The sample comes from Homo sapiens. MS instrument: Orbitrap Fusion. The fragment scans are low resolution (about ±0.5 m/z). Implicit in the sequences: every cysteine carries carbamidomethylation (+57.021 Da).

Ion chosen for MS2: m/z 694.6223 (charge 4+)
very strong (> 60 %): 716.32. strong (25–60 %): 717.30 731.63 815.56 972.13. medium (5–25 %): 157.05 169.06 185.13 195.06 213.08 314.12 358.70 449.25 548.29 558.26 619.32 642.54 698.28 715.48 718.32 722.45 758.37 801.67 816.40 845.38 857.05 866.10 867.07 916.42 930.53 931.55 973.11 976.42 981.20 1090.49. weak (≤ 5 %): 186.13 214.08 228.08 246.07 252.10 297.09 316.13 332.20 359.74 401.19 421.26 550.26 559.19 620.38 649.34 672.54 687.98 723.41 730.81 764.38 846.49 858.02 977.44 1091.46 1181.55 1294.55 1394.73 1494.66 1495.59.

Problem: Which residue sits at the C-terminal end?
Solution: R, arginine.

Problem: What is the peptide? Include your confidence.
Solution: K(+8)VNVTVDYIR(+10)PASPATETVPAFSER(+10) (very high)

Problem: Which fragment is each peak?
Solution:
185.13,y(1)
314.12,y(2)
401.19,y(3)
548.29,y(4)
619.32,y(5)
716.32,y(6)
358.70,y(6)^2
916.42,y(8)
449.25,b(4)
550.26,b(5)
764.38,b(7)
687.98,b(12)^2
731.63,b(13)^2
866.10,b(16)^2
930.53,b(17)^2
981.20,b(18)^2
297.09,y(2)-NH3
698.28,y(6)-H2O
332.20,b(3)-H2O
722.45,b(13)-H2O^2
857.05,b(16)-H2O^2
972.13,b(18)-H2O^2
421.26,a(4)
815.56,b(15)^2 or y(7)
620.38,y(5) iso1
717.30,y(6) iso1

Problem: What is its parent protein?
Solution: Staphylococcal nuclease domain-containing protein 1 (SND1, Q7KZF4), residues 414 to 438.

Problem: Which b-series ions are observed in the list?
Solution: b4, b5, b7, b12, b13, b16, b17 and b18.

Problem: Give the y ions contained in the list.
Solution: y1, y2, y3, y4, y5, y6 and y8.